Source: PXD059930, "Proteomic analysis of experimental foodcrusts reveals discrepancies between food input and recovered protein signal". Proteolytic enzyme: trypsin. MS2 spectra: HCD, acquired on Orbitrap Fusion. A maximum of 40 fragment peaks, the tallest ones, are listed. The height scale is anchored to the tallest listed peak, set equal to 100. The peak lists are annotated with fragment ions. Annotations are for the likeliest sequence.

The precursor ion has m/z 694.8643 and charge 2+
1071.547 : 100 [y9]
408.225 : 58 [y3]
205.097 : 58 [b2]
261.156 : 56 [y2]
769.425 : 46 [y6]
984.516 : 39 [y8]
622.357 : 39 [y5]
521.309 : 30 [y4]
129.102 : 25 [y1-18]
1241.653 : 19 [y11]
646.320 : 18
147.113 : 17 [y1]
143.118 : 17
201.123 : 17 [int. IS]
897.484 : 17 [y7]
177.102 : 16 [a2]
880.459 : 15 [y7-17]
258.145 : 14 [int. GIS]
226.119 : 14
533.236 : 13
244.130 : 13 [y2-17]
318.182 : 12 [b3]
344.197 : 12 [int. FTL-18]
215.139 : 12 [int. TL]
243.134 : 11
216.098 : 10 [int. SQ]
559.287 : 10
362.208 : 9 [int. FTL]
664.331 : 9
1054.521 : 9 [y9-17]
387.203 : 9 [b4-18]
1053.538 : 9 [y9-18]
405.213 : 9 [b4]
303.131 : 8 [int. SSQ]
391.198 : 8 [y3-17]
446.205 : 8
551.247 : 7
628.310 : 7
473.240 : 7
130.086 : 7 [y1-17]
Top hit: FGISSQFTLFNK, 99%
Chemical formula: C66H97N15O18; Precursor error: +0.3 ppm; Observed mass: 1387.714 Da; Residues whose order the peaks leave open: none